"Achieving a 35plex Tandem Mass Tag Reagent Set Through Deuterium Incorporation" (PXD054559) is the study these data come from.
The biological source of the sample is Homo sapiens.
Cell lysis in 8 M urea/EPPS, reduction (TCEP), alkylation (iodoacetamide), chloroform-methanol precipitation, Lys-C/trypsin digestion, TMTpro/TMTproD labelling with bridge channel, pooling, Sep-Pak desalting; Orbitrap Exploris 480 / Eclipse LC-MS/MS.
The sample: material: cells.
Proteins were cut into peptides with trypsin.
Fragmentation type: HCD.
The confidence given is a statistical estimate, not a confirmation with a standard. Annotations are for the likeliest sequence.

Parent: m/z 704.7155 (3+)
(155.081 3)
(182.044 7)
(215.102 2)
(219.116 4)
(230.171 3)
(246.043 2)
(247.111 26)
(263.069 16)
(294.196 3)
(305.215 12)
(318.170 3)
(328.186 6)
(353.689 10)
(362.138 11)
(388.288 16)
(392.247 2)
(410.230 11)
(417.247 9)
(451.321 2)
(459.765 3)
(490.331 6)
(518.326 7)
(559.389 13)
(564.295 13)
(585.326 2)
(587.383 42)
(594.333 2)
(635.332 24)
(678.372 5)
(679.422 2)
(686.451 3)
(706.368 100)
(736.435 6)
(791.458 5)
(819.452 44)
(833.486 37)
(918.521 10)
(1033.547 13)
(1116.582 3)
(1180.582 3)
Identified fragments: 247.111 [y2] | 736.435 [y4] | 833.486 [y5] | 417.247 [y5++] | 392.247 [b1] | 564.295 [b3] | 635.332 [b4] | 706.368 [b5] | 819.452 [b6] | 918.521 [b7] | 1033.547 [b8] | 1180.582 [b9] | 1116.582 [b9-CH4SO] | 678.372 [a5] | 791.458 [a6] | 155.081 [internal-PG] | 215.102 [internal-VD] | 263.069 [internal-DM(ox)] | 328.186 [internal-IVD] | 362.138 [internal-VDM(ox)] | 490.331 [internal-GK(tmtpro)] | 587.383 [internal-PGK(tmtpro)] | 686.451 [internal-VPGK(tmtpro)] | 305.215 [cleaved tag]
Rank 1: (tmtpro)-SGDAAIVDM(ox)VPGK(tmtpro)PM
Certainty: secure, 99%
Also possible: none found
Mods: a TMTpro tag on the N-terminus, oxidation on M9 and a TMTpro tag on K13; Molecular formula: C79[13C]14H156N18[15N]4O28S2; Monoisotopic mass: 2111.1252 Da; Precursor error: -0.2 ppm; Backbone bonds with an ion: 11 of 14; Termini: one end was not made by the enzyme; Order not shown by the fragments: G2-D3, G12-K13, P14-M15